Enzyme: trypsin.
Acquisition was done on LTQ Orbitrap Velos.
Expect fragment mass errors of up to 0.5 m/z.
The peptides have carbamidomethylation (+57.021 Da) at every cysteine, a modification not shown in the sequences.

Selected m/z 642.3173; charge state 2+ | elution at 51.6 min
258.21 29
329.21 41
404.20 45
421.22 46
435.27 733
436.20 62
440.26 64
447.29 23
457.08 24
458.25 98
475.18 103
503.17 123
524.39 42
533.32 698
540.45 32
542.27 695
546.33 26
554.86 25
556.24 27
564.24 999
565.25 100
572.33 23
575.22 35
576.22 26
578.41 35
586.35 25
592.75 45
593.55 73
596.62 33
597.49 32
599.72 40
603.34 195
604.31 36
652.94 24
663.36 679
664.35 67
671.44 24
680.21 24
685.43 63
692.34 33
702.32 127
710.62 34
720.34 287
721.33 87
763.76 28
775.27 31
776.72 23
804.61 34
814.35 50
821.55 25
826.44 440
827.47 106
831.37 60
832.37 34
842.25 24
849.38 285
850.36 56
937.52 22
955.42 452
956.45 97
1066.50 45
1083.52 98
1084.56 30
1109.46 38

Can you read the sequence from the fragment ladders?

With m/z 642.3173 and charge 2+, the precursor has a neutral mass of 1282.620 Da.

We read the y series from the C-terminus, starting from water plus a proton (19.018):
y ion 435.27: +416.25 = residues left unassigned
y ion 564.24: +128.97 = E
y ion 663.36: +99.12 = V
y ion 826.44: +163.08 = Y
y ion 955.42: +128.98 = E
y ion 1083.52: +128.10 = K/Q
Last y ion to MH+: 200.11 = possibly A + E, or L/I + S, or T + V

b series, reading in from the N-terminus, initial value a proton (1.007):
b ion 329.21: +328.20 = residues left unassigned
b ion 458.25: +129.04 = E
b ion 720.34: +262.09 = possibly D + F, or D + M(+15.99), or M + M, or V + Y
b ion 849.38: +129.04 = E
b ion 1109.46: +260.08 = possibly E + M, or F + L/I, or L/I + M(+15.99), or P + Y
End of the b ladder to MH+ - H2O: 156.16 = R

These steps get as far as <200.11>(K/Q)EYVE<260.08>R, leaving the gaps open.

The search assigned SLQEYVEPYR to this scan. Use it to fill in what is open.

SL accounts for the 200.11 gap (calc. 200.116).
PY accounts for the 260.08 gap (calc. 260.116).
Whole peptide: calculated 1282.619 Da, measured 1282.620.

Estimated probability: 99%
Peak annotations:
329.21: b3
435.27: y3
436.20: y3 13C
440.26: b4-H2O
458.25: b4
533.32: y8-H2O^2+
542.27: y8^2+
546.33: y4-H2O
564.24: y4
565.25: y4 13C
603.34: b5-H2O
663.36: y5
664.35: y5 13C
692.34: a6
702.32: b6-H2O
720.34: b6
721.33: b6 13C
826.44: y6
827.47: y6 13C
831.37: b7-H2O
849.38: b7
850.36: b7 13C
937.52: y7-H2O
955.42: y7
956.45: y7 13C
1066.50: y8-NH3
1083.52: y8
1084.56: y8 13C
1109.46: b9